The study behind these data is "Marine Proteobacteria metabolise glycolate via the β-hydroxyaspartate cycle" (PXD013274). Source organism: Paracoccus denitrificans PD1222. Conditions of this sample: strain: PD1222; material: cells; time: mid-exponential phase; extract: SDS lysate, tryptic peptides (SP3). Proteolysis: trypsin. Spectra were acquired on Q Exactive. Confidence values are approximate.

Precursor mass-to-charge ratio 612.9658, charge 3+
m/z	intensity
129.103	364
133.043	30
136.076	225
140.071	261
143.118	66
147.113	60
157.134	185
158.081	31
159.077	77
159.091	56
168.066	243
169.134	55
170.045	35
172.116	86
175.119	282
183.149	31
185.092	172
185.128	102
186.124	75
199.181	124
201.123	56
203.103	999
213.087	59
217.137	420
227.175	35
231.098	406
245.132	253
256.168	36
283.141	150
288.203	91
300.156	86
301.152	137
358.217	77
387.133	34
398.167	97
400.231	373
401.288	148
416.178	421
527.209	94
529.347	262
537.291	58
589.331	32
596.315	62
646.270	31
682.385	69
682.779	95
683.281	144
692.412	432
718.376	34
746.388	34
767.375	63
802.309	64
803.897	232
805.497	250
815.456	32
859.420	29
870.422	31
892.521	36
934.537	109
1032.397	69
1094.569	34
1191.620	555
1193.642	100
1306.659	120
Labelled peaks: 175.119 is y1, 288.203 is y2, 401.288 is y3, 529.347 is y4, 692.412 is y5, 805.497 is y6, 934.537 is y7, 1094.569 is y8, 1191.620 is y9, 596.315 is y9 2+, 1306.659 is y10, 746.388 is y12 2+, 803.897 is y13 2+, 231.098 is b2, 646.270 is b6, 1032.397 is b9, 859.420 is y14-H2O 2+, 213.087 is b2-H2O, 203.103 is a2, 186.124 is internal GK, 199.181 is internal LL-CO, 227.175 is internal LL, 301.152 is internal DGK, 387.133 is internal PC[Carbamidomethyl]E, 416.178 is internal DGKD, 133.043 is immonium C(cam), 136.076 is immonium Y
Proposed peptide: TEDGKDPC[Carbamidomethyl]ELYQLLR (secure, 99%)
Mods: carbamidomethylation on C8 | Theoretical neutral mass: 1835.8724 Da | Precursor error: +1.7 ppm | Share of listed intensity explained: 56% | Bonds covered: 12 of 14 | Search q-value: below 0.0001 | Source protein: Invasion associated locus B family protein (Pden_1381, A1B1T8) | Residues: 115-129 | Protein's organism: Paracoccus denitrificans | Residues the ladder does not order: T1-E2, G4-K5